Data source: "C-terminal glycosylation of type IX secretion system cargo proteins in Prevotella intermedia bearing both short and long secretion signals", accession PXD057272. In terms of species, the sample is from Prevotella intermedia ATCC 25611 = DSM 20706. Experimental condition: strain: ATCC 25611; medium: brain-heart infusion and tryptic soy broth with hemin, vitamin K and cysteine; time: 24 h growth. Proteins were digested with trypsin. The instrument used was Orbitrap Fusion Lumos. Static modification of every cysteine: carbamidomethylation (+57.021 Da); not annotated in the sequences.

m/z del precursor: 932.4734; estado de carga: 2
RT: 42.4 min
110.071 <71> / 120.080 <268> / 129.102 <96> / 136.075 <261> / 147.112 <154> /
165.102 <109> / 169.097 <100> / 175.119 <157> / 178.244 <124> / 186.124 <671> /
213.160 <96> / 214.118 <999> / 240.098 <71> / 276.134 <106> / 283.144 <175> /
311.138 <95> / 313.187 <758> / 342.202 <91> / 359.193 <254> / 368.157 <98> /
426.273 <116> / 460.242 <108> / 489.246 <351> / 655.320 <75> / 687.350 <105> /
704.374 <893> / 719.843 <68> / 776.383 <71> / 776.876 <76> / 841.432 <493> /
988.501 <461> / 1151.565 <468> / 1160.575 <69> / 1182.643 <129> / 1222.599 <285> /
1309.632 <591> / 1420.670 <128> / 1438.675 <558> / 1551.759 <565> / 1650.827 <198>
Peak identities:
175.12 y1 +R
704.37 y5
841.43 y6 +H
988.50 y7 +F
1151.57 y8 +Y
1222.60 y9 +A
1309.63 y10 +S
655.32 y10 2+
1438.68 y11 +E
719.84 y11 2+
1551.76 y12 +L
776.38 y12 2+
1650.83 y13 +V
214.12 b2 +NV
313.19 b3 +V
426.27 b4 +L
1160.58 b10
489.25 y3-NH3
687.35 y5-NH3
1420.67 y11-H2O
186.12 a2
213.16 int. VL
283.14 int. YF-CO
311.14 int. YF
342.20 int. VLE
110.07 imm H
120.08 imm F
136.08 imm Y
Candidate sequences:
1. NVVLESAYFHPTW[Dioxidation]IR, 0.85
2. anything else, 0.15
Mods: dioxidation on W13; Chemical formula: C87H126N22O24; Calculated mass: 1862.9315 Da; Precursor mass error: +0.4 ppm; Backbone bonds with an ion: 10 of 14; Species: Prevotella intermedia; Measured neutral mass: 1862.932 Da; Order not shown by the fragments: N1-V2, P11-I14